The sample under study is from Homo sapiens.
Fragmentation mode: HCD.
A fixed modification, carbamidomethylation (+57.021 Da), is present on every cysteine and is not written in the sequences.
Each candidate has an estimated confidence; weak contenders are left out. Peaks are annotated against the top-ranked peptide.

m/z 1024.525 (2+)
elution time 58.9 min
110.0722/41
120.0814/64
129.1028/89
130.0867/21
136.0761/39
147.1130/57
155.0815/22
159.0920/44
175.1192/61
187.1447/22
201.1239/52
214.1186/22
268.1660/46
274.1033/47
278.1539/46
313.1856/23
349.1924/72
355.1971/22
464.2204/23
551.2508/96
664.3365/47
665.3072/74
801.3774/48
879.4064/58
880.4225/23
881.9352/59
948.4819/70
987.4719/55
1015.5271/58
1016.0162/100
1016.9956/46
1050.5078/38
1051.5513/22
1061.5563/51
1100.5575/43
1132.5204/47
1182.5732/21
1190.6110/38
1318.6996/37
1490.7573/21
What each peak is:
- y1 +K, 147.1130
- y2 +M, 278.1539
- y3 +A, 349.1924
- y4 +D, 464.2204
- y5 +S, 551.2508
- y6 +I, 664.3365
- y9 +GNI, 948.4819
- y10 +I, 1061.5563
- y11 +E, 1190.6110
- y12 +K, 1318.6996
- y14 +GD, 1490.7573
- y17 2+ +SAN, 881.9352
- b10, 987.4719
- b11 +I, 1100.5575
- y1-H2O, 129.1028
- y1-NH3, 130.0867
- b2-H2O, 155.0815
- b3-H2O, 268.1660
- b4-H2O, 355.1971
- p-H2O 2+, 1015.5271
- p-NH3 2+, 1016.0162
- int IS, 201.1239
- int SDA, 274.1033
Top candidate: ATISANGDKEIGNIISDAMK
Match probability: 0.99
Modified residues: none | Chemical formula: C85H146N24O32S | Theoretical neutral mass: 2047.0256 Da | Intensity explained: 63% | Bond coverage: 12 of 19 | Protein match: 60 kDa heat shock protein, mitochondrial (HSPD1, P10809) | Residues: 172-191